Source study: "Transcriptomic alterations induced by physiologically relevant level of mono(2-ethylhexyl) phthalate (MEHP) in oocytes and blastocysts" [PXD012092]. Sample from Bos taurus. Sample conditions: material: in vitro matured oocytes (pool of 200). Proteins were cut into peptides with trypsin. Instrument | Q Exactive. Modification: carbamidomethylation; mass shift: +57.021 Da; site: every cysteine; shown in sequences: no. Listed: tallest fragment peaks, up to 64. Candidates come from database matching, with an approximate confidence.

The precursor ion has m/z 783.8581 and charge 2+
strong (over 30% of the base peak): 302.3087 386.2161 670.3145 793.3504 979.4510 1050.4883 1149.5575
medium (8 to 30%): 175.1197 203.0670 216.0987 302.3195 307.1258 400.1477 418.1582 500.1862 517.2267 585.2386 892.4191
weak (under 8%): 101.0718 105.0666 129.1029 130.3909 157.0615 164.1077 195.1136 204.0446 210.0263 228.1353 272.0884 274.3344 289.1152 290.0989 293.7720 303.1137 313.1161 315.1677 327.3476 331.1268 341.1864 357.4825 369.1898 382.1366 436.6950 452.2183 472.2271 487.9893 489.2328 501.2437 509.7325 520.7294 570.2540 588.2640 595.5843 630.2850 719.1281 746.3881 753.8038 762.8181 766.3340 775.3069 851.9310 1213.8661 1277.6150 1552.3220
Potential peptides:
* SN[+0.9840]SQVASVYEDPNR (0.99)
Modified residues: deamidation on N2; Chemical formula: C64H99N19O27; Error: +3.7 ppm; Share of listed intensity explained: 59%; Bonds covered: 11 of 13; Protein match: Protein-arginine deiminase (PADI6, A0AAA9TGP5); Position in protein: 333-346; Precursor neutral mass: 1565.702 Da
Assignments:
m/z 175.12: y1 +R
m/z 386.22: y3 +PN
m/z 501.24: y4 +D
m/z 630.29: y5 +E
m/z 793.35: y6 +Y
m/z 892.42: y7 +V
m/z 979.45: y8 +S
m/z 1050.49: y9 +A
m/z 1149.56: y10 +V
m/z 1277.62: y11 +Q
m/z 203.07: b2 +SN[+0.9840]
m/z 290.10: b3 +S
m/z 418.16: b4 +Q
m/z 517.23: b5 +V
m/z 588.26: b6 +A
m/z 369.19: y3-NH3
m/z 272.09: b3-H2O
m/z 400.15: b4-H2O
m/z 570.25: b6-H2O
m/z 489.23: a5
m/z 216.10: internal SQ
m/z 228.14: internal QV
m/z 313.12: internal N[+0.9840]SQ-H2O
m/z 315.17: internal SQV
m/z 331.13: internal N[+0.9840]SQ
m/z 101.07: Q immonium